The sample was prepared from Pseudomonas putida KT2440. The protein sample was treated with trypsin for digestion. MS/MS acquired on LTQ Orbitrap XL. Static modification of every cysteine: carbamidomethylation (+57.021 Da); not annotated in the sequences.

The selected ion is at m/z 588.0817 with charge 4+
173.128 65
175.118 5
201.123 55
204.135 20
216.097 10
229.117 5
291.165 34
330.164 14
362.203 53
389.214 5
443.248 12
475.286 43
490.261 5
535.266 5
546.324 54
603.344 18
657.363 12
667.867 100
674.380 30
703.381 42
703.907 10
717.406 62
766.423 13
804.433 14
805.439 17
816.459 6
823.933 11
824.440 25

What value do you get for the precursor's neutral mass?
The calculation (m/z − 1.00728) × 4 returns 2348.298 Da.

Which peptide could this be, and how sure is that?
SLELVKEVHGLEVLEQALASGK
Est. probability: 99%

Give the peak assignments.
[(173.13, "a2"), (201.12, "b2"), (204.14, "y2"), (216.10, "internal ASG"), (229.12, "internal EV"), (291.17, "y3"), (330.16, "b3"), (362.20, "y4"), (443.25, "b4"), (475.29, "y5"), (546.32, "y6"), (603.34, "b11++"), (667.87, "b12++"), (674.38, "y7"), (717.41, "b13++")]

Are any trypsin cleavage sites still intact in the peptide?
1, namely after K6.

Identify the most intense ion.
The peak at m/z 667.867 is the ion b12++, which here means the first 12 residues (SLELVKEVHGLE), charge 2+.

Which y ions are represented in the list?
y2, y3, y4, y5, y6 and y7.